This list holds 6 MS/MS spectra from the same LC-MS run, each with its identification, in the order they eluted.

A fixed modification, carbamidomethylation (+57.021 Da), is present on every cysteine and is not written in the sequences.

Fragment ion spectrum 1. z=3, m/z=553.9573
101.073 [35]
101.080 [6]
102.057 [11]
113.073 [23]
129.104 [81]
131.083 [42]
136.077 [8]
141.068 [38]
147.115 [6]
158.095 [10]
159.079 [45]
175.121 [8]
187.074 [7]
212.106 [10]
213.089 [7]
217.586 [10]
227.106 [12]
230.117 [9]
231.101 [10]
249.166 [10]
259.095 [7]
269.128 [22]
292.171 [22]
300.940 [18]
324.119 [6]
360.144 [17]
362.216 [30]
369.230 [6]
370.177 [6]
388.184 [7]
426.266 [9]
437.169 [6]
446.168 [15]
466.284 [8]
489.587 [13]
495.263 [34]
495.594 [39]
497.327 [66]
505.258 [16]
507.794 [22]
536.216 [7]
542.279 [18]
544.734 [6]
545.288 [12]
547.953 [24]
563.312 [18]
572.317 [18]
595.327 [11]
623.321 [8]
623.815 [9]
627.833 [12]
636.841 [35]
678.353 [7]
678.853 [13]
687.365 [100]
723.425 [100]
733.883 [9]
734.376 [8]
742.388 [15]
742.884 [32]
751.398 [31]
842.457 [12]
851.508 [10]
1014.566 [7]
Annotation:
mz,ion
101.073,Q immonium
102.057,E immonium
129.104,y1-H2O
131.083,a2
136.077,Y immonium
141.068,b2-H2O
147.115,y1
159.079,b2
212.106,internal TQ-H2O
213.089,internal TE-H2O
227.106,internal PE
230.117,internal TQ
231.101,internal TE
249.166,y4^2
259.095,internal EE
269.128,b3-H2O
292.171,internal YK
360.144,internal TEE
362.216,y6^2
370.177,b4-H2O
388.184,b4
426.266,y7^2
497.327,y4
507.794,y8^2
547.953,precursor-H2O^3
563.312,y9-H2O^2
572.317,y9^2
627.833,y10-H2O^2
636.841,y10^2
678.353,y11-H2O^2
678.853,y11-NH3^2
687.365,y11^2
723.425,y6
742.388,y12-H2O^2
742.884,y12-NH3^2
751.398,y12^2
851.508,y7
Proposed peptide: GTQTEEYKPEPPRK (almost certain, 99%)
Calculated monoisotopic mass: 1658.8264 Da | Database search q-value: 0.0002

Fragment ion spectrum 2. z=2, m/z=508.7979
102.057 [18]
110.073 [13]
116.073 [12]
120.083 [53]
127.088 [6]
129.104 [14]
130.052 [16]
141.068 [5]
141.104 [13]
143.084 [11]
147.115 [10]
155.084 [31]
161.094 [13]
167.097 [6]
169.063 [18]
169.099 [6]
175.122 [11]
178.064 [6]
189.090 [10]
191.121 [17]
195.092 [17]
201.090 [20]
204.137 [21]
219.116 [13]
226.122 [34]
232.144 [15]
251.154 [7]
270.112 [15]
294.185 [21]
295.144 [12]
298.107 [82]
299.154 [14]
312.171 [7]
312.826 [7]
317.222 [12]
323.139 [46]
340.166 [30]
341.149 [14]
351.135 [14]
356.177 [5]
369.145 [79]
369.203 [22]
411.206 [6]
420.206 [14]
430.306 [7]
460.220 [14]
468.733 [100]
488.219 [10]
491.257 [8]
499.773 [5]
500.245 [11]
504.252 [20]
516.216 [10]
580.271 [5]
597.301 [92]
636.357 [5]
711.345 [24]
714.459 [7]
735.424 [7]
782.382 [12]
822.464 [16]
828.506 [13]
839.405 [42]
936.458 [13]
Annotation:
mz,ion
129.104,y1-H2O
147.115,y1
161.094,a2
189.090,b2
204.137,y2
317.222,y3
430.306,y4
714.459,y7
828.506,y8
Proposed peptide: STNGNIIIGK (highly likely, 90%)
Calculated monoisotopic mass: 1015.5662 Da | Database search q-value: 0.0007

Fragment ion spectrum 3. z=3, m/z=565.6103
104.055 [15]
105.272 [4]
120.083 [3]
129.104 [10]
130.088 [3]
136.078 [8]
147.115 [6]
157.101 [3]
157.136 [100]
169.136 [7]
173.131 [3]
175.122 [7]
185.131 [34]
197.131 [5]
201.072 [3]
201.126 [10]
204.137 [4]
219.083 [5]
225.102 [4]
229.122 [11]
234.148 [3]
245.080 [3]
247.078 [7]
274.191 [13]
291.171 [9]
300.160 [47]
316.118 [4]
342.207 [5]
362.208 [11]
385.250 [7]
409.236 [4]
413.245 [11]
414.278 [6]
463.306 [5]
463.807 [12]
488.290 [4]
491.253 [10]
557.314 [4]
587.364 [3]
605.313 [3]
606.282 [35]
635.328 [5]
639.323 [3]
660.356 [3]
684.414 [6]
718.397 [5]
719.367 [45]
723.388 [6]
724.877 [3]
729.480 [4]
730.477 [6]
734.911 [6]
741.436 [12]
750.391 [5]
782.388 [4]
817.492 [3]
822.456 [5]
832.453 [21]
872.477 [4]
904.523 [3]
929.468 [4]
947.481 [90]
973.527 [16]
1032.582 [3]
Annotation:
mz,ion
104.055,M immonium
175.122,y1
219.083,a2
247.078,b2
635.328,y5
660.356,y11^2
724.877,y12^2
750.391,y13-CH4SO^2
782.388,y13^2
973.527,y8
Proposed peptide: MDEAM(+15.99)KPLQSLMER (highly likely, 90%)
Calculated monoisotopic mass: 1693.7837 Da | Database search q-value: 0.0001
Probably mixed in: AIDLLDEAGSK, charge 2, m/z 566.31; its peaks: y1 147.115, b2 185.131, y2 234.148, y3 291.171, b3 300.160, y4 362.208, b4 413.245, y5 491.253, y6 606.282, y7 719.367, y8 832.453, y9 947.481

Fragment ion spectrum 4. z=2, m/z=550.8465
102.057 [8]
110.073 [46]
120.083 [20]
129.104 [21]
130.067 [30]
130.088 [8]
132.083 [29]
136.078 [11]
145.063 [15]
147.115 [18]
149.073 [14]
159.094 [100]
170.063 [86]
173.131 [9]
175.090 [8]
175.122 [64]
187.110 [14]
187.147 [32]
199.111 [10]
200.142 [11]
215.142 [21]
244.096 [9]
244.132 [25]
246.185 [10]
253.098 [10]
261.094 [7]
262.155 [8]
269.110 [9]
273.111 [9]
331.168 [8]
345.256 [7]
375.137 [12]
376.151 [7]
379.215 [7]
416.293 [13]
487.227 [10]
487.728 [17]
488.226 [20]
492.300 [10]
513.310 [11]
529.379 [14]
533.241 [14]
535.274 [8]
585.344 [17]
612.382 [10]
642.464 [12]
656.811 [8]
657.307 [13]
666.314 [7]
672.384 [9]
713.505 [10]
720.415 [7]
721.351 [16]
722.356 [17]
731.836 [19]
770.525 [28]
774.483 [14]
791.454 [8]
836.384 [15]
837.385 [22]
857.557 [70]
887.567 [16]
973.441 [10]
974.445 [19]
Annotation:
mz,ion
129.104,y1-H2O
130.088,y1-NH3
145.063,b2
147.115,y1
244.132,b3
246.185,y2
331.168,b4
345.256,y3
416.293,y4
529.379,y5
642.464,y6
713.505,y7
770.525,y8
857.557,y9
Proposed peptide: SGVSGAIIAVVK (almost certain, 99%)
Calculated monoisotopic mass: 1099.6601 Da | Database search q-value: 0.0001

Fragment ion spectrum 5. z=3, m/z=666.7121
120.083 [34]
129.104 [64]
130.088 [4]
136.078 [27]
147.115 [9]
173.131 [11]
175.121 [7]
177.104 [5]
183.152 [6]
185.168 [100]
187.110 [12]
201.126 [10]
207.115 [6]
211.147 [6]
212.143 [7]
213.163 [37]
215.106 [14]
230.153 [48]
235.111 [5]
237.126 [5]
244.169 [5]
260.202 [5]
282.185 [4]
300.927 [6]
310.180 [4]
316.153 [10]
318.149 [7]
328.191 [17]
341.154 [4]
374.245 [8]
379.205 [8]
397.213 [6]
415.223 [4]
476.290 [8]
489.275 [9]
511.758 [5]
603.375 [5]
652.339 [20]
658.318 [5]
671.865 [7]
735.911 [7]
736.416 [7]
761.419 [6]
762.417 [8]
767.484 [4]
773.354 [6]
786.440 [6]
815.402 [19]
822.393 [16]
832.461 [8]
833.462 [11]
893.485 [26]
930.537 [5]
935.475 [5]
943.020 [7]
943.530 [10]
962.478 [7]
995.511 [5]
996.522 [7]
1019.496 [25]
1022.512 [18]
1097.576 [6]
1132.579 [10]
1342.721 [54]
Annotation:
mz,ion
120.083,F immonium
129.104,y1-H2O
130.088,y1-NH3
136.078,Y immonium
147.115,y1
173.131,internal VT-CO
183.152,internal PI-CO
185.168,a2
187.110,internal VD-CO
201.126,internal VT
211.147,internal PI
212.143,internal TK-H2O
213.163,b2
215.106,internal VD
230.153,internal TK
260.202,y2
310.180,b3-H2O
316.153,internal DVT
328.191,b3
374.245,y3
415.223,internal VDVT
489.275,y4
652.339,y5
671.865,y11^2
735.911,y12^2
736.416,y12^2 13C
786.440,y13^2
815.402,y6
893.485,y15^2
943.020,y16^2
962.478,y7
1019.496,y8
1132.579,y9
1342.721,y11
Proposed peptide: IVDVTKPILGFYYDNLK (almost certain, 99%)
Calculated monoisotopic mass: 1997.0874 Da | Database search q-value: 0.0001

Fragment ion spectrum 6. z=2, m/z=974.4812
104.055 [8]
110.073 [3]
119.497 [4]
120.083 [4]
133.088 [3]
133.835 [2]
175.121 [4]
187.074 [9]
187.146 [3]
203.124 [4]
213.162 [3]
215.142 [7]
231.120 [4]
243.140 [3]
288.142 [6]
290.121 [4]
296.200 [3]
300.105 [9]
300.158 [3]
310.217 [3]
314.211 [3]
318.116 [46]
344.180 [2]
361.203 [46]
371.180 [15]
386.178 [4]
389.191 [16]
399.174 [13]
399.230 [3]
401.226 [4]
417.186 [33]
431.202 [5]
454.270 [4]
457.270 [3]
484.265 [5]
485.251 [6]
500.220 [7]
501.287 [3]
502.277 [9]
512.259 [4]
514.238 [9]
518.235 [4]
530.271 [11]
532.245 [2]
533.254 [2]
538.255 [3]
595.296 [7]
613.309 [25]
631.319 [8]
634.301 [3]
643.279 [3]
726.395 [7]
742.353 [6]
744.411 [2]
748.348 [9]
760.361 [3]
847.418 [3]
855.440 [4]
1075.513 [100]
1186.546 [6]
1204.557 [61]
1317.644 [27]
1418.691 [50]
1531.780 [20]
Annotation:
mz,ion
104.055,M immonium
175.121,y1
187.074,b2
187.146,internal IT-CO
203.124,internal MV-CO
213.162,internal VI
215.142,internal IT
231.120,internal MV
288.142,internal GMV
290.121,a3
296.200,internal VIT-H2O
300.105,b3-H2O
314.211,internal VIT
318.116,b3
344.180,y2-NH3
361.203,y2
389.191,a4
399.174,b4-H2O
401.226,internal GMVI
417.186,b4
457.270,internal ITIE
502.277,a5
512.259,b5-H2O
530.271,b5
533.254,y4
538.255,y9^2
613.309,b6-H2O
631.319,b6
634.301,y5
726.395,b7-H2O
744.411,b7
748.348,y6
847.418,y7
855.440,b8-H2O
1075.513,y9
1186.546,y10-H2O
1204.557,y10
1317.644,y11
1418.691,y12
1531.780,y13
Proposed peptide: EGMVITIEPMVNTGDWR (almost certain, 99%)
Calculated monoisotopic mass: 1946.9230 Da | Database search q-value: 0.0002

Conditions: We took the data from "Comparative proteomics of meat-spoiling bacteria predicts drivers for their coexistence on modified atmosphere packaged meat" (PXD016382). Digestion was done with trypsin. Instrument and fragmentation method: Q Exactive HF-X, HCD.